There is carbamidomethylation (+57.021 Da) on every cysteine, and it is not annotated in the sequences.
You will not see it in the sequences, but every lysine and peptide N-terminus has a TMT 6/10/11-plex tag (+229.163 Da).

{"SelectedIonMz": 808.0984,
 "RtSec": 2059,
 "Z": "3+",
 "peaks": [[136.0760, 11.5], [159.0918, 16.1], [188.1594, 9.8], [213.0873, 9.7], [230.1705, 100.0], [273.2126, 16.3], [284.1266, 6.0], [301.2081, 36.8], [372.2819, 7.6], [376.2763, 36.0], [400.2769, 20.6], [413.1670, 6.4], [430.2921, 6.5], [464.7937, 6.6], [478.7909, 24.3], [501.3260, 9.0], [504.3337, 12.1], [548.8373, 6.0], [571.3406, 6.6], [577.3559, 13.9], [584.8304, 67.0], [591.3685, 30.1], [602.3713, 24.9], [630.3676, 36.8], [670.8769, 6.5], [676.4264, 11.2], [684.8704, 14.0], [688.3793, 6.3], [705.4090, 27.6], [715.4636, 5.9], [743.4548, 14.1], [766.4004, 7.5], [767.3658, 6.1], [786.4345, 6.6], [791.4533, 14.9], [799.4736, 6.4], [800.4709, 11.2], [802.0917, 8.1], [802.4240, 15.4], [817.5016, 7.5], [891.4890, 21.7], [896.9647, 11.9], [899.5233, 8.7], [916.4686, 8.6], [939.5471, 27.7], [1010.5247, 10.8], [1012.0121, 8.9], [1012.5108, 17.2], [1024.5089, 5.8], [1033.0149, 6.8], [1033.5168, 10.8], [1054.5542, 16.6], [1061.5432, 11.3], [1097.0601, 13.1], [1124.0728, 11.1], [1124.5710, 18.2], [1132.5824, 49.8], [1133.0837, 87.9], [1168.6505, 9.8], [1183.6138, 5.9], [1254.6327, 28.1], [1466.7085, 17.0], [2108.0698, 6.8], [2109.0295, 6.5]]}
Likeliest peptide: AVTELGRPDAEYWNSQK (confident, 99%)
PTMs: only the fixed ones; Elemental formula: C102[13C]8H170N26[15N]2O33; Calculated mass: 2421.2694 Da; Bond coverage: 14 of 16; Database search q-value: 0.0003; Precursor neutral mass: 2421.273 Da
Annotated peaks: 136.0760 imm Y, 159.0918 imm W, 213.0873 int(PD), 230.1705 intact tag, 273.2126 a1+, 284.1266 int(PDA), 301.2081 b1+, 372.2819 a2+, 376.2763 y1+, 400.2769 b2+, 413.1670 int(PDAE), 478.7909 b7++, 501.3260 b3+, 504.3337 y2+, 584.8304 b9++, 591.3685 y3+, 602.3713 a4+, 630.3676 b4+, 684.8704 b11++, 688.3793 y4-NH3+, 705.4090 y4+, 743.4548 b5+, 766.4004 b12++, 800.4709 b6+, 802.0917 precursor-H2O+++, 802.4240 precursor-NH3+++, 891.4890 y5+, 896.9647 y13++, 916.4686 b14++, 939.5471 b7-NH3+, 1012.0121 y15++, 1012.5108 y15++ 13C, 1054.5542 y6+, 1061.5432 y16++, 1168.6505 b9+, 1254.6327 y8+, 1466.7085 y10+

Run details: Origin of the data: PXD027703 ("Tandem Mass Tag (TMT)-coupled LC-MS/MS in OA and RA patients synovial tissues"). Species: Homo sapiens. Sample details: run type: fraction series; material: synovial tissue; mixed groups: rheumatoid arthritis pools and osteoarthritis pools; extract: high pH reversed-phase peptide fraction. Cleavage enzyme: trypsin. MS instrument: Q Exactive | fragmentation: HCD.